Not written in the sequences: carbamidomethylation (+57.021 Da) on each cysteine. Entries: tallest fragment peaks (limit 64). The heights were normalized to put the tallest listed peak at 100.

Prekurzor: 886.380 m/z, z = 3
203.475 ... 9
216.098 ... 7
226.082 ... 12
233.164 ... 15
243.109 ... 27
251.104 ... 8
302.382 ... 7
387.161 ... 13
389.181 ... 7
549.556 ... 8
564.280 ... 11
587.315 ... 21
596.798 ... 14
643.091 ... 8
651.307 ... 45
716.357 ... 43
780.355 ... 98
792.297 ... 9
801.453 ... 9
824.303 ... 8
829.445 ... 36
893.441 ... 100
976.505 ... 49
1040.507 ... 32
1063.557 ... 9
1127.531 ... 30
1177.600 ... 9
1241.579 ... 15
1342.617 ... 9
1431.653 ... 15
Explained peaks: 216.098 = internal-TN | 226.082 = b2-NH3 | 243.109 = b2 | 251.104 = internal-SY | 387.161 = b4 | 564.280 = y4 | 587.315 = y5-CH4SO | 651.307 = y5 | 716.357 = y6-CH4SO | 780.355 = y6 | 792.297 = b8 | 829.445 = y7-CH4SO | 893.441 = y7 | 976.505 = y8-CH4SO | 1040.507 = y8 | 1127.531 = y9 | 1241.579 = y10 | 1342.617 = y11
Potential peptides:
1) NQGSSGTCWSYSTNSFLESEM[+15.9949]IR (confidence 99%)
PTMs: oxidation on M21 | Elemental formula: C110H165N31O42S2 | Calculated monoisotopic mass: 2656.1170 Da | Explained intensity: 83% | Bonds covered: 11 of 22 | Protein's organism: Flavobacterium johnsoniae | Measured neutral mass: 2656.118 Da

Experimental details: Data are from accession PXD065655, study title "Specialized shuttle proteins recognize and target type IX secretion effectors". Taxon: Flavobacterium johnsoniae. Sample conditions: strain: CJ1827 (streptomycin-resistant derivative of ATCC 17061); material: cell lysate; medium: Casitone Yeast Extract (CYE); extract: anti-GFP co-immunoprecipitation after DSSO cross-linking. Enzymatic digestion was performed using trypsin. Instrument = Q Exactive Plus. Fragments with a clear isotope pattern were recalculated as singly charged ions.